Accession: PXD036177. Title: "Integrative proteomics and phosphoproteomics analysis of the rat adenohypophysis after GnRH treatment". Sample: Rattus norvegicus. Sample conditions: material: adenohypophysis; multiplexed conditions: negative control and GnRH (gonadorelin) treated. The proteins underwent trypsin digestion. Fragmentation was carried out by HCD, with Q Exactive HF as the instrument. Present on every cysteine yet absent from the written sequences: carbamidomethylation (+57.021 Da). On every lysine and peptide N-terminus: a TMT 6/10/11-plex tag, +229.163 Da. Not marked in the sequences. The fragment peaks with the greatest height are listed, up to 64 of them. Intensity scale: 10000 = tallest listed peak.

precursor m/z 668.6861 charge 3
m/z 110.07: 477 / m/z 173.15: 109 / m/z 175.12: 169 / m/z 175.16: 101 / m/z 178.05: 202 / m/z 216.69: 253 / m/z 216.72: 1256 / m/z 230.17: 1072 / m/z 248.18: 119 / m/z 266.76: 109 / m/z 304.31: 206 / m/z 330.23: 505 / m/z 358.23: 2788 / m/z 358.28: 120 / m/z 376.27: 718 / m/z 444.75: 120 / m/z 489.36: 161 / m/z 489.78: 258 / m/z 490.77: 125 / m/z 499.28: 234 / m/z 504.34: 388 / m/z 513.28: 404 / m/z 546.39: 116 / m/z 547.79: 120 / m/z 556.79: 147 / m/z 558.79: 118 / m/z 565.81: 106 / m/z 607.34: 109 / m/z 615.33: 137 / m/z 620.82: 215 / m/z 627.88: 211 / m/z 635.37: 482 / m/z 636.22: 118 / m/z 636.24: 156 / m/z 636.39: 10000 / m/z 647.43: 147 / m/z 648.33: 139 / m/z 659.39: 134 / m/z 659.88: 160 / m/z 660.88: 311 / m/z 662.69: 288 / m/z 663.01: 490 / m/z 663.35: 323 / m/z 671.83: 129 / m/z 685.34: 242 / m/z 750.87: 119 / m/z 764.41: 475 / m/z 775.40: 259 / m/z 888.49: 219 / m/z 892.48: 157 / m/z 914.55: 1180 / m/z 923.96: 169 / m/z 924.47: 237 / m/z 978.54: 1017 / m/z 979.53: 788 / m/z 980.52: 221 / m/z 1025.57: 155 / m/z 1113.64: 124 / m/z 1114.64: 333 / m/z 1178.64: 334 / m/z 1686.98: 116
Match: RMEELHSQEMQK [near certain]
Chemical formula: C78[13C]8H144N22[15N]2O26S2
Monoisotopic mass: 2003.0334 Da
Intensity explained: 25%
Backbone bonds with an ion: 8 of 11
Observed mass: 2003.036 Da
Residues whose order the peaks leave open: R1-E4
Identified fragments: immonium H at 110.07, whole tag at 230.17, a_1 at 358.28, y_1 at 376.27, b_5²⁺ at 444.75, y_2 at 504.34, b_6²⁺ at 513.28, b_7-H2O²⁺ at 547.79, b_7²⁺ at 556.79, y_7²⁺ at 558.79, y_8²⁺ at 615.33, b_8²⁺ at 620.82, y_3 at 635.37, parent-H2O³⁺ at 662.69, parent-NH3³⁺ at 663.01, b_9²⁺ at 685.34, b_10²⁺ at 750.87, y_4 at 764.41, b_4 at 775.40, b_5 at 888.49, y_5 at 892.48, y_6 at 979.53